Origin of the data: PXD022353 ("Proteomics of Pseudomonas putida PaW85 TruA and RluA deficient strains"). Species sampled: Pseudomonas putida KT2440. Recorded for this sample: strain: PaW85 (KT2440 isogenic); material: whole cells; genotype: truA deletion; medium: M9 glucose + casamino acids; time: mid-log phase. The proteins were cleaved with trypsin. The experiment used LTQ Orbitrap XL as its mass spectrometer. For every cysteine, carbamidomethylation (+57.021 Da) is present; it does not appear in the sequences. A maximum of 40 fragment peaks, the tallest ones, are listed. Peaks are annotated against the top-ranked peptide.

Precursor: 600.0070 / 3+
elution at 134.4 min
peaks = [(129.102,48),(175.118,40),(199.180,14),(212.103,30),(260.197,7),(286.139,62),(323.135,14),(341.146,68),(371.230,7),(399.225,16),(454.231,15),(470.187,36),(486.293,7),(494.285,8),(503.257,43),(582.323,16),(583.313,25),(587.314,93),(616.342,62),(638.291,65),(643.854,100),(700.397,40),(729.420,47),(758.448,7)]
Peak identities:
  175.118 y1 +R
  758.448 y7
  494.285 y10++ +TGA
  587.314 y12++ +GE
  643.854 y13++ +L
  700.397 y14++ +I
  286.139 b3 +ADV
  399.225 b4 +L
  371.230 a4
Candidates, best first:
  ADVLILGETGAGKEVVAR (confidence 0.90)
PTMs: none
Chemical formula: C78H136N22O26
Calculated mass: 1796.9996 Da
Matched intensity: 43%
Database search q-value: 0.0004
Organism: Pseudomonas putida
Neutral mass: 1796.999 Da
Stretches of unproven order: A1-V3, G7-E8, T9-A11, G12-A17